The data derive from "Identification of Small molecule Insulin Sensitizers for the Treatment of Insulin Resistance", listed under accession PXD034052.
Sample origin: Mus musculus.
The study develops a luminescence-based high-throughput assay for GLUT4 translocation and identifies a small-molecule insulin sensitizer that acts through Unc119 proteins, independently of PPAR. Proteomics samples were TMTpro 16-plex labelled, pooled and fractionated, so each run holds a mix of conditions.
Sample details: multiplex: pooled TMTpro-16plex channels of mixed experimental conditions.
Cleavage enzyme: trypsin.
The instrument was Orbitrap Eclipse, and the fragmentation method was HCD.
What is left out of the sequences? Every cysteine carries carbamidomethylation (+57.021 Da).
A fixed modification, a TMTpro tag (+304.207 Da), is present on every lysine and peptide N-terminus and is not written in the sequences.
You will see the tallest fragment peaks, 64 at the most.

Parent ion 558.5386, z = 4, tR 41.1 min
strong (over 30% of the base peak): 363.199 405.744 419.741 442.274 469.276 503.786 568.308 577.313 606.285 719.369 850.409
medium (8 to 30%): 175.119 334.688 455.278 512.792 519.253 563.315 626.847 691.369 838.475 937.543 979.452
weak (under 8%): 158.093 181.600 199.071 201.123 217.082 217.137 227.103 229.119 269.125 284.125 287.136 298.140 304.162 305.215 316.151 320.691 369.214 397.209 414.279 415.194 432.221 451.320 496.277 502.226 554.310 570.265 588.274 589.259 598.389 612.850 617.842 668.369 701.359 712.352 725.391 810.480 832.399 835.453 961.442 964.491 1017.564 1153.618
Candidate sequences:
#1 HPEGIVSEVEMLSSQER [firm, 99%]
PTMs: only the fixed ones
Elemental formula: C88[13C]7H156N24[15N]2O33S
Calculated mass: 2230.1224 Da
Precursor error: +1.3 ppm
Explained intensity: 88%
Species: Mus musculus
Ions assigned: [(175.119, "y1"), (304.162, "y2"), (432.221, "y3"), (519.253, "y4"), (606.285, "y5"), (719.369, "y6"), (850.409, "y7"), (979.452, "y8"), (442.274, "b1"), (668.369, "b3"), (334.688, "b3^2+"), (725.391, "b4"), (363.199, "b4^2+"), (838.475, "b5"), (419.741, "b5^2+"), (937.543, "b6"), (469.276, "b6^2+"), (512.792, "b7^2+"), (1153.618, "b8"), (577.313, "b8^2+"), (626.847, "b9^2+"), (691.369, "b10^2+"), (964.491, "b15^2+"), (158.093, "y1-NH3"), (287.136, "y2-NH3"), (415.194, "y3-NH3"), (502.226, "y4-NH3"), (588.274, "y5-H2O"), (589.259, "y5-NH3"), (701.359, "y6-H2O"), (832.399, "y7-H2O"), (961.442, "y8-H2O"), (503.786, "b7-H2O^2+"), (568.308, "b8-H2O^2+"), (617.842, "b9-H2O^2+"), (414.279, "a1"), (810.480, "a5"), (199.071, "internal-SE-H2O"), (201.123, "internal-LS"), (217.082, "internal-SE"), (227.103, "internal-PE"), (229.119, "internal-EV"), (284.125, "internal-PEG"), (298.140, "internal-VSE-H2O"), (316.151, "internal-VSE"), (397.209, "internal-PEGI"), (496.277, "internal-PEGIV"), (305.215, "cleaved tag")]